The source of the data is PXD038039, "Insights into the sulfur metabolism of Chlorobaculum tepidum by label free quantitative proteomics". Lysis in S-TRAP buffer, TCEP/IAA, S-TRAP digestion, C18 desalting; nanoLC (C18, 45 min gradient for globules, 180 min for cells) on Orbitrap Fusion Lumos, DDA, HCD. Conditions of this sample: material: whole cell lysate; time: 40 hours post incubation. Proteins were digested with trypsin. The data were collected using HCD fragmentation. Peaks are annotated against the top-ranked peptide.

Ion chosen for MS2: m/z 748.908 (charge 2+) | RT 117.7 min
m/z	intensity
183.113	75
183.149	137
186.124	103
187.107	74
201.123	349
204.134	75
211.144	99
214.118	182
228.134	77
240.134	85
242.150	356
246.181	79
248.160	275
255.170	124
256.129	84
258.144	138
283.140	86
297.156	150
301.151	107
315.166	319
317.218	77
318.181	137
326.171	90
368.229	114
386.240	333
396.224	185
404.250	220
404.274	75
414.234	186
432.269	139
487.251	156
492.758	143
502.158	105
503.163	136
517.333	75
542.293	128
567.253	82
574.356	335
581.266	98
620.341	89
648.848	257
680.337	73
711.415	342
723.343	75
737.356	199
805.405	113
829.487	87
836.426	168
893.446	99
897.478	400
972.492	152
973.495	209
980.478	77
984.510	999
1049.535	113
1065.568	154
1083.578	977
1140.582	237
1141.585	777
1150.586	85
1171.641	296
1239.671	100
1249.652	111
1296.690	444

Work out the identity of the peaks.
248.160: y2 | 404.250: y4 | 517.333: y5 | 574.356: y6 | 711.415: y7 | 897.478: y9 | 984.510: y10 | 492.758: y10++ | 1083.578: y11 | 542.293: y11++ | 1239.671: y13 | 620.341: y13++ | 1296.690: y14 | 648.848: y14++ | 201.123: b2 | 258.144: b3 | 315.166: b4 | 414.234: b5 | 980.478: b11 | 1150.586: b13 | 1249.652: b14 | 386.240: y4-H2O | 1065.568: y11-H2O | 183.113: b2-H2O | 240.134: b3-H2O | 297.156: b4-H2O | 396.224: b5-H2O | 187.107: internal VS | 214.118: internal GGV | 228.134: internal LGG

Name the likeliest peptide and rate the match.
* SLGGVVSGEHGIGVTK: 99%

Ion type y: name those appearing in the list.
y2, y4, y5, y6, y7, y9, y10, y11, y13 and y14.

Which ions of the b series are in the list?
b2, b3, b4, b5, b11, b13 and b14.

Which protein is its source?
Oxidoreductase, FAD-binding (CT1139, Q8KDB5), residues 634 to 649.

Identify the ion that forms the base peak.
The identity of the m/z 984.510 peak is y10: the last 10 residues (SGEHGIGVTK), charge 1+.